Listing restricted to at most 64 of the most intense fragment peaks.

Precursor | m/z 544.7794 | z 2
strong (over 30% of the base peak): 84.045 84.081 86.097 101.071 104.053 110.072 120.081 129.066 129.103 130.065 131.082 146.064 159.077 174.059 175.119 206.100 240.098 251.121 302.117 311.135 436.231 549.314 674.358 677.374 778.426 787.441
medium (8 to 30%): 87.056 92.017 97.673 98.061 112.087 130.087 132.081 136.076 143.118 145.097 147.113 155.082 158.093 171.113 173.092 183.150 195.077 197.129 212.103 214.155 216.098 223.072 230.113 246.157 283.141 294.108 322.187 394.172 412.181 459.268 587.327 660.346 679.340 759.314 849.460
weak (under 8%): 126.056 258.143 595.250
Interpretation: [Gln->pyro-Glu]-QQATQLNFR
ID confidence: 99%
Modifications: cyclisation to pyroglutamate on the N-terminus; Chemical formula: C47H73N15O15; Precursor error: +2.9 ppm; Intensity explained: 50%; Backbone bonds with an ion: 7 of 8
Fragment ions: 84.045 (a1) | 86.097 (imm(L/I)) | 87.056 (imm(N)) | 101.071 (imm(Q)) | 112.087 (imm(R-NH3)) | 120.081 (imm(F)) | 145.097 (int AT-CO) | 155.082 (int AT-H2O) | 158.093 (y1-NH3) | 173.092 (int AT) | 175.119 (y1) | 212.103 (a2) | 223.072 (b2-NH3) | 230.113 (int TQ) | 240.098 (b2) | 283.141 (a3) | 294.108 (b3-NH3) | 311.135 (b3) | 322.187 (y2) | 394.172 (b4-H2O) | 412.181 (b4) | 436.231 (y3) | 549.314 (y4) | 660.346 (y5-NH3) | 677.374 (y5) | 778.426 (y6) | 849.460 (y7)

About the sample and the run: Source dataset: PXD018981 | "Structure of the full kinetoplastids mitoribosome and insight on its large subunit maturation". The study covers Leishmania tarentolae and Trypanosoma cruzi cruzi. Proteins were subjected to digestion with trypsin. Which instrument and fragmentation? Q Exactive and HCD.